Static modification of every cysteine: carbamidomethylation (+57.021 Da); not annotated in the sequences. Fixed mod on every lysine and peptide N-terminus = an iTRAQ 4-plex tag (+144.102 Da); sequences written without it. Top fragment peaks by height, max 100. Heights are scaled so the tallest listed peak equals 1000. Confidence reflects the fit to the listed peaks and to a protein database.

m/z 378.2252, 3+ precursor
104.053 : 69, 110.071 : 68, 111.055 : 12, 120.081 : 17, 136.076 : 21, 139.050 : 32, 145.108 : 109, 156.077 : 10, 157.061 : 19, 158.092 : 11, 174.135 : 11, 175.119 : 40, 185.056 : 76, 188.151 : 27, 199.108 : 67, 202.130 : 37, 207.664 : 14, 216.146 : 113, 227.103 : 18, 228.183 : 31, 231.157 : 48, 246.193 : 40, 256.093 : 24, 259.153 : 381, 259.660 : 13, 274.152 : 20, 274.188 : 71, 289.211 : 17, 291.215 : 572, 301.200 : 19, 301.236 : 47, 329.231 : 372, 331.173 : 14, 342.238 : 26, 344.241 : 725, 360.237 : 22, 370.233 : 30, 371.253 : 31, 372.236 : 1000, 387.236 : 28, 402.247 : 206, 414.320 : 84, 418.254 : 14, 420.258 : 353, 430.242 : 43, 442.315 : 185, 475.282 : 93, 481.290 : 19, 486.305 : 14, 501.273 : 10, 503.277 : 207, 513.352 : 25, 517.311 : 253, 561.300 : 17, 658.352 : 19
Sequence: GGIMLPEK - almost certain, 99%
PTMs: only the fixed ones
Elemental formula: C45[13C]6H89N11[15N]2O13S
Calculated monoisotopic mass: 1131.6566 Da
Mass error: -2.5 ppm
Matched intensity: 72%
Bond coverage: 7 of 7
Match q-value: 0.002
Precursor neutral mass: 1131.654 Da
Stretches of unproven order: none
Fragment annotation:
291.215 → y1+ +K
420.258 → y2+ +E
517.311 → y3+ +P
202.130 → b1+ +G
259.153 → b2+ +G
372.236 → b3+ +I
503.277 → b4+ +M
274.188 → y1-NH3+
402.247 → y2-H2O+
174.135 → a1+
231.157 → a2+
344.241 → a3+
475.282 → a4+
199.108 → int(PE-CO)
227.103 → int(PE)
104.053 → immonium M
145.108 → whole tag

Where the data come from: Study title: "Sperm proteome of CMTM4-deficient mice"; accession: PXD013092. The sample originates from Mus musculus. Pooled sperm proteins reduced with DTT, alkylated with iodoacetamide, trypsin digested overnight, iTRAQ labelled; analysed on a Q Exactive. Proteolytic enzyme: trypsin. Instrument = Q Exactive.